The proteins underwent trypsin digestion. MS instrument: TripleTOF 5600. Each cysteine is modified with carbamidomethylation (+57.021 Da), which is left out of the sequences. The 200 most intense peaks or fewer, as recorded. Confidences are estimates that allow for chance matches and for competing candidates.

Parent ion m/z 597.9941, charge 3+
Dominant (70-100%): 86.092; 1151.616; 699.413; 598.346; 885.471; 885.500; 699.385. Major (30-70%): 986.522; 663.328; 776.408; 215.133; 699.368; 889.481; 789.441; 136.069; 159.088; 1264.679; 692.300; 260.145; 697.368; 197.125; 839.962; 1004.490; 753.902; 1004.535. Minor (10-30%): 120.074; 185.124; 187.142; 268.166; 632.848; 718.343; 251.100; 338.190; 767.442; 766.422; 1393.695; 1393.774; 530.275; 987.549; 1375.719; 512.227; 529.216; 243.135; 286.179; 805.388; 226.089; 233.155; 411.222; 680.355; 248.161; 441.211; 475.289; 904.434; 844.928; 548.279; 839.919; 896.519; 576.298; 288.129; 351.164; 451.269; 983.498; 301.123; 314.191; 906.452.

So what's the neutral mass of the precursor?
The value is 1790.960 Da, the product of (m/z − 1.00728) and 3.

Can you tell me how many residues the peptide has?
It has 15 residues.

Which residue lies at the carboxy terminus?
It is lysine (K).

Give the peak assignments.
248.161 y_2; 411.222 y_3; 548.279 y_4; 776.408 y_6; 889.481 y_7; 1004.490 y_8; 576.298 y_9++; 1264.679 y_10; 1393.695 y_11; 697.368 y_11++; 753.902 y_12++; 286.179 b_3; 530.275 y_4-H2O; 1375.719 y_11-H2O; 197.125 b_2-H2O; 268.166 b_3-H2O; 885.471 b_8-H2O; 187.142 a_2

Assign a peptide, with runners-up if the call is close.
LTAIELFDILDHYTK
Certainty: almost certain, 99%
Other candidates: none in contention